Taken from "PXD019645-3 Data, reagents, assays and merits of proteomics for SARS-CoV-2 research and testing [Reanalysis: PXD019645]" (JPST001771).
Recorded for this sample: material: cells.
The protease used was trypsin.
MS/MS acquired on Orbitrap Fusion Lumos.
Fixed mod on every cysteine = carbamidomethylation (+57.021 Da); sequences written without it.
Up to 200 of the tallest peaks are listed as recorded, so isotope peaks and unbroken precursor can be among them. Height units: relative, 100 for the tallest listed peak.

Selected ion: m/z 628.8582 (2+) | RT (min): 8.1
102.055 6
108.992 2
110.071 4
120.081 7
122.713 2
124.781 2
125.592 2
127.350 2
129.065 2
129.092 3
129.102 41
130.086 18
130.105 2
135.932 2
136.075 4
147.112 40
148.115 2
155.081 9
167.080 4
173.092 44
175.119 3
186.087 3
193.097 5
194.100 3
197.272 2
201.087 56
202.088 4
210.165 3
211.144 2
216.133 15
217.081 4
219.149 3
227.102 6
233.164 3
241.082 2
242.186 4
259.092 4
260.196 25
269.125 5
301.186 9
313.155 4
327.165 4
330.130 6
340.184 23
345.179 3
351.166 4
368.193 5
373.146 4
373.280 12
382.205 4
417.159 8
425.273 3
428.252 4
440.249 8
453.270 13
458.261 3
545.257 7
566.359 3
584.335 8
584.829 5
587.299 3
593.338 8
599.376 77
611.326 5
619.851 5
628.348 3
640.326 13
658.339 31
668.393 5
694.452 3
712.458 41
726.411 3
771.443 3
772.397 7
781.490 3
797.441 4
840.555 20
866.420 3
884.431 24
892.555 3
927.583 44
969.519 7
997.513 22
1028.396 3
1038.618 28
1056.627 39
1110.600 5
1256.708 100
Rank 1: AEESKLPEILK (confidence 99%)
Calculated monoisotopic mass: 1255.7024 Da; Precursor error: -0.4 ppm; Matched intensity: 84%; Backbone bonds with an ion: 9 of 10; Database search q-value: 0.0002; Order not fixed by the main ion series: P7-E8
What each peak is:
immonium E: 102.055
y1-H2O: 129.102
y1-NH3: 130.086
y1-H2O M+1: 130.105
y1: 147.112
y1 M+1: 148.115
a2: 173.092
b2: 201.087
b2 M+1: 202.088
int LP: 211.144
int SK: 216.133
int ES: 217.081
int PE: 227.102
int EE-H2O: 241.082
y2-H2O: 242.186
int EE: 259.092
y2: 260.196
int ESK-H2O: 327.165
b3: 330.130
int LPE: 340.184
int ESK: 345.179
y3: 373.280
b4: 417.159
int LPEI: 453.270
int ESKL: 458.261
b5: 545.257
y10-H2O++: 584.335
y10-NH3++: 584.829
y10++: 593.338
y5: 599.376
p-H2O++: 619.851
b6-H2O: 640.326
b6: 658.339
y6-H2O: 694.452
y6: 712.458
y7: 840.555
b8-H2O: 866.420
b8: 884.431
y8: 927.583
a9: 969.519
b9: 997.513
y9-H2O: 1038.618
y9: 1056.627
b10: 1110.600
p: 1256.708